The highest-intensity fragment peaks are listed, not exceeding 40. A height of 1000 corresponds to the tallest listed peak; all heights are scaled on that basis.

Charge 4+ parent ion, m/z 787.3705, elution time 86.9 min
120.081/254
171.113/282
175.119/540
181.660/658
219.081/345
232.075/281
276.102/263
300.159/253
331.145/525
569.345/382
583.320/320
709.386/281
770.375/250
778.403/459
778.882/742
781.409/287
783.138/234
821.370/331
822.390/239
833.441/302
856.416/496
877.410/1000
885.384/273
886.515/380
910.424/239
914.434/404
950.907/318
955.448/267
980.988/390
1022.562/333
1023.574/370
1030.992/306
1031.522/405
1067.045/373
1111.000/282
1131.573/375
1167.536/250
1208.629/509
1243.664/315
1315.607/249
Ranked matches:
* M(+15.99)AGLQPAGAIC(+57.02)EIVSQKDEGSM(+15.99)AHTDELR	fairly confident, 90%
Modifications: oxidation on M1, carbamidomethylation on C11 and oxidation on M22; Elemental formula: C128H212N38O48S3; Theoretical neutral mass: 3145.4478 Da; Mass error: +1.6 ppm; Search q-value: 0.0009; Source protein: Riboflavin biosynthesis protein RibBA (ribBA, P9WHF1); Location: 154-182; Order taken from the database: M1-A2, L4-Q5, P6-A7, G8-A9, E12-A23, H24-L28
Interpreted peaks: 175.119 [y1], 219.081 [b2], 276.102 [b3], 770.375 [y6], 821.370 [y22 3+], 877.410 [y24 3+], 1030.992 [y18 2+], 1111.000 [y19 2+], 1167.536 [y20 2+], 1315.607 [y24 2+]

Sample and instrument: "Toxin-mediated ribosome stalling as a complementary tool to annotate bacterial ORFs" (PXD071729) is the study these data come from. The sample comes from Mycobacterium tuberculosis H37Rv. The protease here was trypsin. Data acquired on Orbitrap Eclipse.